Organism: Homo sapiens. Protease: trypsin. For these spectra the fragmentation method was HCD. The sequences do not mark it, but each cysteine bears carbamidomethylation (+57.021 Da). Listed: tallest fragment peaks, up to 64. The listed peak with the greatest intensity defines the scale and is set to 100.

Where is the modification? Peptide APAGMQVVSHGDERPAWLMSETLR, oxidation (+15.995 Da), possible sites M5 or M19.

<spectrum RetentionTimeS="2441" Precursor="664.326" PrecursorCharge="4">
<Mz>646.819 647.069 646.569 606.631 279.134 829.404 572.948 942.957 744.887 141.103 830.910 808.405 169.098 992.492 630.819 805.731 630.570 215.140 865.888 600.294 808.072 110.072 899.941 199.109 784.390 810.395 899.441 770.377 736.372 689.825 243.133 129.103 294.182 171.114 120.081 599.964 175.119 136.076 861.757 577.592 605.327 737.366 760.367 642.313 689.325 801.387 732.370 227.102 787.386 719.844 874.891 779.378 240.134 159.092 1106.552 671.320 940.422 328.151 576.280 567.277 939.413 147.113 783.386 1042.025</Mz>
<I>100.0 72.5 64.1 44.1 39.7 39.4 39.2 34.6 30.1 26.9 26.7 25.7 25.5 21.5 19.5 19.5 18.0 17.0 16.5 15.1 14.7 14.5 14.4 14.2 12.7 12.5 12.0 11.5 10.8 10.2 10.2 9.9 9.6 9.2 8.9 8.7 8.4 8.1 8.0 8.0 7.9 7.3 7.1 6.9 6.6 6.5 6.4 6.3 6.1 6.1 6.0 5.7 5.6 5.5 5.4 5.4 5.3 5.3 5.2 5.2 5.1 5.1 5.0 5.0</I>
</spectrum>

The site turns out to be M5: APAGM(ox)QVVSHGDERPAWLMSETLR. Checked against y12++ at 744.887, y14++ at 830.910 and y17++ at 992.492: M5 fits, no fit for M19.

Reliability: very strong, 99%
Peak annotations: y23++++ 13C (646.819), y23++++ 13C2 (647.069), y23++++ (646.569), y22+++ (829.404), y16++ (942.957), y12++ (744.887), a2 (141.103), y14++ (830.910), b2 (169.098), y17++ (992.492), y21+++ (805.731), y15+++ 13C (600.294), Imm-H (110.072), y15++ 13C (899.941), y15++ (899.441), y6 (736.372), y15+++ (599.964), y1 (175.119), y23+++ (861.757), y5 (605.327), b16-H2O++ (801.387), b3 (240.134), Imm-W (159.092), b7 (671.320), y18++ (1042.025)